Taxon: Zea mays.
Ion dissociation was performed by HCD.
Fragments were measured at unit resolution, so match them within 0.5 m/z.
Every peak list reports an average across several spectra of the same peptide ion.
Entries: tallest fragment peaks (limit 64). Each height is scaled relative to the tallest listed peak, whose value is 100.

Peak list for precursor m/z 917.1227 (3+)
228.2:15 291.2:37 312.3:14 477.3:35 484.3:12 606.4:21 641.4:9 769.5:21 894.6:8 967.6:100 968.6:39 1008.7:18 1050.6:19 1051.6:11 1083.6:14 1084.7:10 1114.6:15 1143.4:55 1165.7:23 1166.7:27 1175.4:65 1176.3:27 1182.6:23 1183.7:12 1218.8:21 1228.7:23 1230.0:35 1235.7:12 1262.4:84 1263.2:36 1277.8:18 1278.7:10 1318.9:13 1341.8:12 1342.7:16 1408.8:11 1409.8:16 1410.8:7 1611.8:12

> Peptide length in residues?
It has 26 residues.

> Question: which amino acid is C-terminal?
K (lysine).

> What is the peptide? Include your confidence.
IISSPLTMASHGNVLNM[Oxidation]PTYESVSGK (99%)

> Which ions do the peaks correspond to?
m/z 967.6: y9
m/z 1262.4: y24 2+
m/z 1175.4: y22 2+
m/z 968.6: y9 isotope
m/z 291.2: y3
m/z 1230.0: b23 2+
m/z 477.3: y5
m/z 1228.7: y11
m/z 769.5: y7
m/z 606.4: y6
m/z 1218.8: y23 2+
m/z 1114.6: y10
m/z 1318.9: y25 2+
m/z 1611.8: y15
m/z 484.3: y9 2+
m/z 1341.8: y12
m/z 1408.8: b14